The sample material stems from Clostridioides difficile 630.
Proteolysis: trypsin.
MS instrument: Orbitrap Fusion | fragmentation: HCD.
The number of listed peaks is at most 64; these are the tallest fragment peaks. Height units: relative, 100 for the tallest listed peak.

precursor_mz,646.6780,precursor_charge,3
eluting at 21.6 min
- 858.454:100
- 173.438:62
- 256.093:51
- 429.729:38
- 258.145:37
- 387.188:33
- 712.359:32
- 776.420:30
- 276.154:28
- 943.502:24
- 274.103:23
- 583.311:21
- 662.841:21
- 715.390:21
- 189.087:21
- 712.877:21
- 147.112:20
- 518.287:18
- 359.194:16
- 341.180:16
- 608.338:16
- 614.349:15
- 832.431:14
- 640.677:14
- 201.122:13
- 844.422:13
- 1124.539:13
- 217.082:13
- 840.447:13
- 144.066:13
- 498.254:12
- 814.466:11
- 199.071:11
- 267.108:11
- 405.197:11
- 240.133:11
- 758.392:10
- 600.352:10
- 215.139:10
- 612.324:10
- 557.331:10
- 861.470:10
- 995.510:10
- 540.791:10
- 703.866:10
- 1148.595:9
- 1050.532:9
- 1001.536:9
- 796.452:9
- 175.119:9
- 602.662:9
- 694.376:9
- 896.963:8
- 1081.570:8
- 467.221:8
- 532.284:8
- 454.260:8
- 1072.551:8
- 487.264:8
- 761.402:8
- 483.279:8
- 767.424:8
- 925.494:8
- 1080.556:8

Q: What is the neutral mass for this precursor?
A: Result 1937.012 Da; calc: (m/z − 1.00728) × 3.

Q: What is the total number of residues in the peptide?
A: Peptide length = 17 residues.

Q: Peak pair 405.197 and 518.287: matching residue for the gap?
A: Taking the difference yields 113.090, in agreement with leucine or isoleucine (L/I), residue mass 113.084.

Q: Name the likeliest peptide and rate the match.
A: DTGIKVTVEHPDKLEEK, probability 99%

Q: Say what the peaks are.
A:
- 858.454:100 y7
- 173.438:62 ?
- 256.093:51 b3-H2O
- 429.729:38 y7(2+)
- 258.145:37 b5(2+)
- 387.188:33 b4
- 712.359:32 ?
- 776.420:30 y13(2+)
- 276.154:28 y2
- 943.502:24 b9
- 274.103:23 b3
- 583.311:21 internal PDKLE
- 662.841:21 y11(2+)
- 715.390:21 b7
- 189.087:21 a2
- 712.877:21 ?
- 147.112:20 y1
- 518.287:18 y4
- 359.194:16 a4
- 341.180:16 internal PDK
- 608.338:16 y16(3+)
- 614.349:15 b6
- 832.431:14 ?
- 640.677:14 precursor-H2O(3+)
- 201.122:13 internal VT
- 844.422:13 ?
- 1124.539:13 y9
- 217.082:13 b2
- 840.447:13 y7-H2O
- 144.066:13 ?
- 498.254:12 y8(2+)
- 814.466:11 b8
- 199.071:11 b2-H2O
- 267.108:11 internal EH
- 405.197:11 y3
- 240.133:11 ?
- 758.392:10 ?
- 600.352:10 ?
- 215.139:10 ?
- 612.324:10 y10(2+)
- 557.331:10 ?
- 861.470:10 y15(2+)
- 995.510:10 y8
- 540.791:10 b10(2+)
- 703.866:10 y12-NH3(2+)
- 1148.595:9 ?
- 1050.532:9 ?
- 1001.536:9 ?
- 796.452:9 b8-H2O
- 175.119:9 ?
- 602.662:9 ?
- 694.376:9 ?
- 896.963:8 ?
- 1081.570:8 ?
- 467.221:8 internal TVEH
- 532.284:8 b10-NH3(2+)
- 454.260:8 ?
- 1072.551:8 ?
- 487.264:8 ?
- 761.402:8 y6
- 483.279:8 ?
- 767.424:8 b14(2+)
- 925.494:8 b9-H2O
- 1080.556:8 b10